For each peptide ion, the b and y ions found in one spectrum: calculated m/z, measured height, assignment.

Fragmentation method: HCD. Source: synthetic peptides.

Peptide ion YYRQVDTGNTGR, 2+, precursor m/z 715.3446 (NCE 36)
1255.570 [8] b_11,
1097.501 [13] b_9,
983.458 [8] b_8,
947.454 [28] y_9,
926.437 [5] b_7,
825.389 [77] b_6,
819.396 [22] y_8,
720.327 [27] y_7,
710.362 [6] b_5,
633.813 [3] y_11 2+,
611.294 [6] b_4,
605.300 [100] y_6,
552.281 [5] y_10 2+,
504.252 [10] y_5,
483.235 [25] b_3,
333.188 [3] y_3,
327.134 [10] b_2,
232.140 [5] y_2,
175.119 [18] y_1

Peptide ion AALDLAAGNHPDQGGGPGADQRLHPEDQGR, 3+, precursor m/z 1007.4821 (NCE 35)
1331.634 [3] b_14,
1274.612 [3] b_13,
1269.085 [6] y_25 2+,
1235.624 [12] y_10,
1233.566 [7] y_24 2+,
1198.048 [9] y_23 2+,
1146.554 [3] b_12,
1112.516 [5] y_21 2+,
1043.986 [42] y_20 2+,
1035.491 [9] b_22 2+,
995.460 [3] y_19 2+,
951.464 [9] y_8,
937.946 [23] y_18 2+,
934.474 [9] b_10,
873.917 [10] y_17 2+,
845.406 [7] y_16 2+,
838.380 [14] y_7,
816.896 [4] y_15 2+,
788.385 [6] y_14 2+,
701.321 [33] y_6,
618.316 [59] y_10 2+,
604.269 [2] y_5,
555.314 [7] b_6,
484.277 [11] b_5,
476.236 [2] y_8 2+,
475.226 [14] y_4,
371.193 [43] b_4,
360.199 [100] y_3,
256.166 [13] b_3,
232.140 [6] y_2,
175.119 [16] y_1,
143.081 [20] b_2

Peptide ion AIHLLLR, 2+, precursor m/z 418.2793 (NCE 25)
764.514 [1] y_6,
661.440 [1] b_6,
651.430 [24] y_5,
548.355 [1] b_5,
514.371 [27] y_4,
435.271 [3] b_4,
401.287 [12] y_3,
382.761 [7] y_6 2+,
326.219 [100] y_5 2+,
322.187 [13] b_3,
288.203 [2] y_2,
185.128 [3] b_2,
175.119 [3] y_1

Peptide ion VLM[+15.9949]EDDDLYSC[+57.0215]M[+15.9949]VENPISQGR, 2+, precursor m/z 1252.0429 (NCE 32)
1784.794 [2] y_15,
1669.767 [4] y_14,
1556.683 [18] y_13,
1504.564 [1] b_12,
1393.620 [31] y_12,
1306.588 [11] y_11,
1197.498 [1] b_10,
1146.557 [6] y_10,
1110.466 [5] b_9,
999.522 [16] y_9,
947.403 [12] b_8,
900.453 [31] y_8,
834.319 [20] b_7,
771.411 [50] y_7,
719.292 [5] b_6,
657.368 [100] y_6,
604.265 [4] b_5,
560.315 [6] y_5,
489.238 [5] b_4,
447.231 [76] y_4,
360.199 [39] y_3,
360.195 [39] b_3,
232.140 [33] y_2,
213.160 [10] b_2,
175.119 [8] y_1

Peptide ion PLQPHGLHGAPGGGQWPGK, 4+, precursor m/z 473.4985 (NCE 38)
1008.537 [5] b_10,
937.500 [1] b_9,
883.442 [6] y_9,
786.389 [21] y_8,
743.420 [6] b_7,
729.368 [8] y_7,
672.346 [3] y_6,
631.325 [1] y_13 2+,
630.336 [5] b_6,
582.294 [1] b_18 3+,
581.809 [3] b_12 2+,
504.772 [15] b_10 2+,
487.266 [19] y_4,
469.254 [21] b_9 2+,
442.225 [12] y_9 2+,
440.743 [8] b_8 2+,
388.209 [1] b_12 3+,
372.214 [4] b_7 2+,
365.188 [3] y_7 2+,
339.203 [25] b_3,
336.851 [2] b_10 3+,
315.672 [7] b_6 2+,
313.172 [14] b_9 3+,
308.166 [6] y_5 2+,
301.187 [100] y_3,
294.164 [36] b_8 3+,
244.137 [1] y_4 2+,
211.144 [26] b_2,
204.134 [40] y_2,
151.097 [1] y_3 2+,
147.113 [16] y_1

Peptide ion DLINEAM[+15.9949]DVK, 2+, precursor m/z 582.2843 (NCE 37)
935.450 [16] y_8,
822.366 [62] y_7,
708.323 [32] y_6,
579.281 [42] y_5,
508.244 [14] y_4,
361.208 [14] y_3,
342.202 [12] b_3,
246.181 [40] y_2,
229.118 [100] b_2,
147.113 [46] y_1